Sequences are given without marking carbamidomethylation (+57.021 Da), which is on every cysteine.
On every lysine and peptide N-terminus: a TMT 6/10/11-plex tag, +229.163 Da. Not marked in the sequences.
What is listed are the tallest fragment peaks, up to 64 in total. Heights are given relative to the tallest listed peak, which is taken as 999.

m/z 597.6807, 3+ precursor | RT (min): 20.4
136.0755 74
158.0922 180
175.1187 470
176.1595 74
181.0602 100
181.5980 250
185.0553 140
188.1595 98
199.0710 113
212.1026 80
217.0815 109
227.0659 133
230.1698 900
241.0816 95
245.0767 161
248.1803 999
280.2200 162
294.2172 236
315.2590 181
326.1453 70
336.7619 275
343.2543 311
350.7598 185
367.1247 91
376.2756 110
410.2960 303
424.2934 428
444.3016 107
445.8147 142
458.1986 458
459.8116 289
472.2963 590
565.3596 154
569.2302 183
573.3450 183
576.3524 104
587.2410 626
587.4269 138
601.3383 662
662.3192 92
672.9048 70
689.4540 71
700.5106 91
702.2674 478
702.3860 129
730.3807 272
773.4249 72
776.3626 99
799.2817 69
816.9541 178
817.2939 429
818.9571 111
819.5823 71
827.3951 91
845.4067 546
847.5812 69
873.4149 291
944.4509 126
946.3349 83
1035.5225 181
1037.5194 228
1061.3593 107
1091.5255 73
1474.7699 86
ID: KLFAPNSQSGQR
How sure: confident, 99%
Close rivals: none found
Calculated monoisotopic mass: 1790.0205 Da
Precursor mass error: -0.1 ppm
Matched intensity: 28%
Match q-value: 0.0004
From protein: Inositol polyphosphate 5-phosphatase OCRL (Ocrl, D3ZGS3)
Protein's organism: Rattus norvegicus
Neutral mass: 1790.020 Da
Order not fixed by the main ion series: S7-Q8, S9-Q11
Identified fragments: 158.09 -> y1-NH3, 175.12 -> y1, 230.17 -> whole tag, 294.22 -> b1++, 350.76 -> b2++, 424.29 -> b3++, 459.81 -> b4++, 565.36 -> b6++, 587.43 -> b1, 662.32 -> y6, 672.90 -> b8++, 700.51 -> b2, 776.36 -> y7, 819.58 -> a3, 847.58 -> b3, 873.41 -> y8, 944.45 -> y9, 1091.53 -> y10

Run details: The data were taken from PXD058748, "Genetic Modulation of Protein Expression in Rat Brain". Sample source (organism): Rattus norvegicus. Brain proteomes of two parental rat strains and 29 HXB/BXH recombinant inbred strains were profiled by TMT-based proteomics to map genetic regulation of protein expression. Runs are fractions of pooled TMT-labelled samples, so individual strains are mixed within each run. Sample conditions: material: whole brain. For digestion, trypsin was used. Fragmentation: HCD; instrument: Orbitrap Fusion.